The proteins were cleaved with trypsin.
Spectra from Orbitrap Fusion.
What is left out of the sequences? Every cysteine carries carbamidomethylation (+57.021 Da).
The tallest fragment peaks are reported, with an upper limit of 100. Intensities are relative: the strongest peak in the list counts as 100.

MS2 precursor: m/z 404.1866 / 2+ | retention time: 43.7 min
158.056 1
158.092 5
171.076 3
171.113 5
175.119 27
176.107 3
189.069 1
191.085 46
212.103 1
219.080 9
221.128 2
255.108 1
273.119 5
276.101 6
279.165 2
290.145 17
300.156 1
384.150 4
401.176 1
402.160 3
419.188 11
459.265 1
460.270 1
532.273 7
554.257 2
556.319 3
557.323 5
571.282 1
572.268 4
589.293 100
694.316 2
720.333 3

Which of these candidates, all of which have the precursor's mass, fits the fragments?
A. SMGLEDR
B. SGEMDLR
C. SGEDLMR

Which one? A, SMGLEDR. The counts of b and y ions that match are 8 for A, 2 for B and 2 for C.

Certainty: 99%
Explained peaks:
175.119: y1
290.145: y2
419.188: y3
532.273: y4
589.293: y5
720.333: y6
219.080: b2
276.101: b3
158.092: y1-NH3
273.119: y2-NH3
401.176: y3-H2O
402.160: y3-NH3
571.282: y5-H2O
572.268: y5-NH3
191.085: a2
171.113: GL internal
189.069: MG internal
300.156: GLE internal